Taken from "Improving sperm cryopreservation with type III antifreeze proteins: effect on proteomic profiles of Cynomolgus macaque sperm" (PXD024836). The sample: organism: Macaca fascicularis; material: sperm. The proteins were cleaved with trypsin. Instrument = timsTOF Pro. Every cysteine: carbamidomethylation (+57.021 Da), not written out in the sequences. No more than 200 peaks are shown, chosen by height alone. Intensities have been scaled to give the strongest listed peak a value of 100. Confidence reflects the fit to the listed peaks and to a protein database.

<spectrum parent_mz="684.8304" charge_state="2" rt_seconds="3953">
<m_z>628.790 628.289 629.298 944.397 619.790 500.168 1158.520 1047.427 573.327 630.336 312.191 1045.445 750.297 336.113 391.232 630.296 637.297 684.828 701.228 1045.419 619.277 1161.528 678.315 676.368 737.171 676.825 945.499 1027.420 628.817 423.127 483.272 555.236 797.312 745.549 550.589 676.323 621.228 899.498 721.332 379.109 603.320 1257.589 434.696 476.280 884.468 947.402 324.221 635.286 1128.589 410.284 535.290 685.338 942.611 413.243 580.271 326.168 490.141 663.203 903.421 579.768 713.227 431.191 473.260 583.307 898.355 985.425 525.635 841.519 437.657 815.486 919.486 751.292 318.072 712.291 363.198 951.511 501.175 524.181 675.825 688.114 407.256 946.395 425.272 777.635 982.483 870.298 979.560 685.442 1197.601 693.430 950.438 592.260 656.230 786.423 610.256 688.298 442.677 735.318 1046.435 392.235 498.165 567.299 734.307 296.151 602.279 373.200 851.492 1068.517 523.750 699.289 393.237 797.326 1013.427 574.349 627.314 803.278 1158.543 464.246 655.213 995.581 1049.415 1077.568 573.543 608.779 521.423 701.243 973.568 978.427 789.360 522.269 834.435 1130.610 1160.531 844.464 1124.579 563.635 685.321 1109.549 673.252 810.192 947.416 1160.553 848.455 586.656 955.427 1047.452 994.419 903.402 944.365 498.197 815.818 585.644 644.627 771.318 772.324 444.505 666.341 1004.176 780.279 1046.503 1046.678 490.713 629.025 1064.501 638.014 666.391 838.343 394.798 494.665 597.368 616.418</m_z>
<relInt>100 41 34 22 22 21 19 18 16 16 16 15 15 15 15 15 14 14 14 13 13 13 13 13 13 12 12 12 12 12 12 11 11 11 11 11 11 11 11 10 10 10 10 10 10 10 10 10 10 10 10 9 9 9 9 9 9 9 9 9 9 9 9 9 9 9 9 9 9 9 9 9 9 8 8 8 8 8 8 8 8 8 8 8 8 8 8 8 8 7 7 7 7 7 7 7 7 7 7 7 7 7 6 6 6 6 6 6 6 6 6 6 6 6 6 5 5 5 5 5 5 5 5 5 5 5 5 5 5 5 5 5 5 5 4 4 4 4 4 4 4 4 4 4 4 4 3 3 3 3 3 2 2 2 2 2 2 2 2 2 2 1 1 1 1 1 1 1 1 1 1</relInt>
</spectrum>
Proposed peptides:
  LPLTFCDMFPK - secure
Modifications: only the fixed ones | Formula: C64H97N13O16S2 | Explained intensity: 16% | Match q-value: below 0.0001 | Measured neutral mass: 1367.646 Da | Stretches of unproven order: F9-K11
Assignments: 324.221 is b3; 391.232 is y3; 392.235 is y3 13C; 425.272 is b4; 522.269 is y4; 579.768 is y9²⁺; 580.271 is y9²⁺ 13C; 628.289 is y10²⁺; 637.297 is y5; 675.825 is prec-H2O²⁺; 676.323 is prec-NH3²⁺; 676.825 is prec-NH3²⁺ 13C; 797.326 is y6; 944.397 is y7; 950.438 is a8; 978.427 is b8; 1027.420 is y8-H2O; 1045.445 is y8; 1158.520 is y9